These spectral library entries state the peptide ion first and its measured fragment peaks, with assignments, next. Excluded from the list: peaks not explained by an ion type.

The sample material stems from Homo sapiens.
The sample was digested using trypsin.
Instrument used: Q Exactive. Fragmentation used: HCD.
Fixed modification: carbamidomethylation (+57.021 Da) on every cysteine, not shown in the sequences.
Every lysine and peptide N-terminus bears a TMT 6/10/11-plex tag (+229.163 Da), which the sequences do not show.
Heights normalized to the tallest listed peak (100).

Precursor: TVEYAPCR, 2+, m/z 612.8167
112.088 <10> "R-17 immonium"
133.043 <9> "C(cam) immonium"
136.076 <26> "Y immonium"
175.120 <42> "y1"
230.171 <100> "whole tag"
258.091 <14> "internal PC"
303.225 <13> "a1"
318.124 <12> "y2-17"
331.218 <26> "b1"
415.177 <45> "y3-17"
430.287 <11> "b2"
432.203 <12> "y3"
559.331 <48> "b3"
604.308 <11> "precursor-17^2"
666.304 <26> "y5"
694.395 <8> "a4"
722.395 <43> "b4"
765.433 <10> "a5"
793.432 <37> "b5"
894.419 <19> "y7"
1050.514 <10> "b7"
Confidence: 99%

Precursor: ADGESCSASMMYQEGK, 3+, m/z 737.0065
104.053 <26> "M immonium"
133.044 <16> "C(cam) immonium"
136.076 <49> "Y immonium"
230.171 <100> "whole tag"
376.276 <57> "y1"
416.235 <12> "b2"
433.298 <82> "y2"
562.341 <71> "y3"
602.298 <33> "b4"
673.373 <19> "y4-17"
689.331 <24> "b5"
690.405 <34> "y4"
849.359 <24> "b6"
853.464 <34> "y5"
1007.433 <19> "b8"
1076.453 <42> "b9-18"
1094.467 <33> "b9"
Confidence: 99%